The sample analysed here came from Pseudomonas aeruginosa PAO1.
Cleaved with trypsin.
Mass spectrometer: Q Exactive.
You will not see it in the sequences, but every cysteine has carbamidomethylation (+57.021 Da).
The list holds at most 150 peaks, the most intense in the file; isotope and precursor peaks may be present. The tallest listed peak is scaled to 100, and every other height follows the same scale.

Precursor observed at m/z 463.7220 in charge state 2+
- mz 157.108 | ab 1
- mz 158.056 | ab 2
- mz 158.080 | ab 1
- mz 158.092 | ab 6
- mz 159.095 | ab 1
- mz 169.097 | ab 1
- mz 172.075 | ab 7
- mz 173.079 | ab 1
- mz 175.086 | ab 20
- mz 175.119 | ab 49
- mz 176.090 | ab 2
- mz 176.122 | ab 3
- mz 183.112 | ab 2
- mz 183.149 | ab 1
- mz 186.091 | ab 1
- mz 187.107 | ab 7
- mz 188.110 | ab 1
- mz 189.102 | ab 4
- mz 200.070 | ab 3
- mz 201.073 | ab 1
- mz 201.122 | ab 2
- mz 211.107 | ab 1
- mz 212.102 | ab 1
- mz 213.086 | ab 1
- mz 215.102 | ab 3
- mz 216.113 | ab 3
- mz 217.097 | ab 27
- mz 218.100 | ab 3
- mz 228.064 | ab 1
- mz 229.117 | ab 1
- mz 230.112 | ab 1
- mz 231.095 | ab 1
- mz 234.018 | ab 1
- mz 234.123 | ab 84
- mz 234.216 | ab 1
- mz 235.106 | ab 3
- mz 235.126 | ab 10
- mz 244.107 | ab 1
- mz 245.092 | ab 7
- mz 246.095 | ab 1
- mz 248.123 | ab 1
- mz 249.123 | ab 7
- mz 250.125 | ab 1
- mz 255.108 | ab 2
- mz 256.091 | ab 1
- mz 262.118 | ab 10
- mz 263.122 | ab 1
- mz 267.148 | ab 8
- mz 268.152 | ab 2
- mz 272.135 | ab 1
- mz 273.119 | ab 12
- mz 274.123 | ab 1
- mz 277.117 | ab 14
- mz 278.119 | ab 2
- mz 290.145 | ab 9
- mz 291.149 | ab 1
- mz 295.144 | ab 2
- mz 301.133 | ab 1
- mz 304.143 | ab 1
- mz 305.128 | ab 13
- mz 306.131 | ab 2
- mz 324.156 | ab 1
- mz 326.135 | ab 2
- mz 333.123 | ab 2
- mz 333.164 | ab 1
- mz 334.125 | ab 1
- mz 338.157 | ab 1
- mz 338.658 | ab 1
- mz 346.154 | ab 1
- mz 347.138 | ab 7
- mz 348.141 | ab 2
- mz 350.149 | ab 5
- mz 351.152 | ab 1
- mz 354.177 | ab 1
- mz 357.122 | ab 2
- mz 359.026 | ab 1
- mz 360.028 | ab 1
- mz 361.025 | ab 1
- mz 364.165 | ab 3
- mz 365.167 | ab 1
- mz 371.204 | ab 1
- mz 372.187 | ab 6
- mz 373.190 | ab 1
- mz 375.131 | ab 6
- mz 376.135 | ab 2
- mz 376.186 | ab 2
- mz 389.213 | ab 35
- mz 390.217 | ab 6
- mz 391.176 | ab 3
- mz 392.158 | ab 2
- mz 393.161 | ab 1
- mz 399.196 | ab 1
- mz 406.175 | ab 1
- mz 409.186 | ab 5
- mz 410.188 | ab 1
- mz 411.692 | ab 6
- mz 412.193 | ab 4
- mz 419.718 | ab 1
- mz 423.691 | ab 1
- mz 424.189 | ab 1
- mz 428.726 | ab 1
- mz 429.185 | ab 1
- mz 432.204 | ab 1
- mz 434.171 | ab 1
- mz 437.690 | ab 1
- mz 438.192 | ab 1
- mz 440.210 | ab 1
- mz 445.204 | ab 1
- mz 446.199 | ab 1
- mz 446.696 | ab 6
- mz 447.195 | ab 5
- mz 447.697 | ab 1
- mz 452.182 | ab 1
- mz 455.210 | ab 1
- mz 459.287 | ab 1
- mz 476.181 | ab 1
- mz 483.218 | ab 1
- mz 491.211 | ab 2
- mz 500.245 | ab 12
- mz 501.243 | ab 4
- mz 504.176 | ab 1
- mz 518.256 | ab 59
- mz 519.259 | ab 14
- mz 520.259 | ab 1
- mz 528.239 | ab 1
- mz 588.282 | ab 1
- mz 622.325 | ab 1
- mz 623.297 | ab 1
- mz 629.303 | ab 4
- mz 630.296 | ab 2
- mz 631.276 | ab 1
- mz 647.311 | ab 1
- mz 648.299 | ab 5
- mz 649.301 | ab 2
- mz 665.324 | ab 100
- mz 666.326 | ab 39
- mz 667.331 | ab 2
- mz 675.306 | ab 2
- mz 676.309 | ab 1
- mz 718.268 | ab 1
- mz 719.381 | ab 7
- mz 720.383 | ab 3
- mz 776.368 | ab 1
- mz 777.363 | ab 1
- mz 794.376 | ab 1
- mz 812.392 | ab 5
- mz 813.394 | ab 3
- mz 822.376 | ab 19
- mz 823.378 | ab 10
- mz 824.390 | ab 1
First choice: NFFEVDR (very high)
Modifications: none | Elemental formula: C42H59N11O13 | Intensity explained: 71% | Source protein: Pyruvate dehydrogenase E1 component (aceE, Q59637) | Order not shown by the fragments: none
Peaks accounted for:
y1 175.119
y2 290.145
y3 389.213
y4 518.256
y5 665.324
y5²⁺ 333.164
y6 812.392
b2 262.118
b3 409.186
y1-H2O 157.108
y1-NH3 158.092
y2-H2O 272.135
y2-NH3 273.119
y3-H2O 371.204
y3-NH3 372.187
y4-H2O 500.245
y5-H2O 647.311
y5-NH3 648.299
y5-H2O²⁺ 324.156
y6-H2O 794.376
b2-H2O 244.107
b2-NH3 245.092
b3-H2O 391.176
b3-NH3 392.158
a2 234.123
prec-NH3²⁺ 455.210
int(VD-CO) 187.107
int(EV-CO) 201.122
int(EV-H2O) 211.107
int(VD) 215.102
int(EV) 229.117
int(FE-CO) 249.123
int(FF-CO) 267.148
int(FE) 277.117
int(FF) 295.144
int(FEV) 376.186
int(FFE-H2O) 406.175
int(FFE) 424.189
int(FEVD) 491.211
y1-NH3 iso1 159.095
y1 iso1 176.122
int(VD-CO) iso1 188.110
a2 iso1 235.126
b2-NH3 iso1 246.095
int(FE-CO) iso1 250.125
b2 iso1 263.122
int(FF-CO) iso1 268.152
y2-NH3 iso1 274.123
int(FE) iso1 278.119
y2 iso1 291.149
y3-NH3 iso1 373.190
y3 iso1 390.217
b3-NH3 iso1 393.161
b3 iso1 410.188
y4 iso1 519.259
y4 iso2 520.259
y5-NH3 iso1 649.301
y5 iso1 666.326
y5 iso2 667.331
y6 iso1 813.394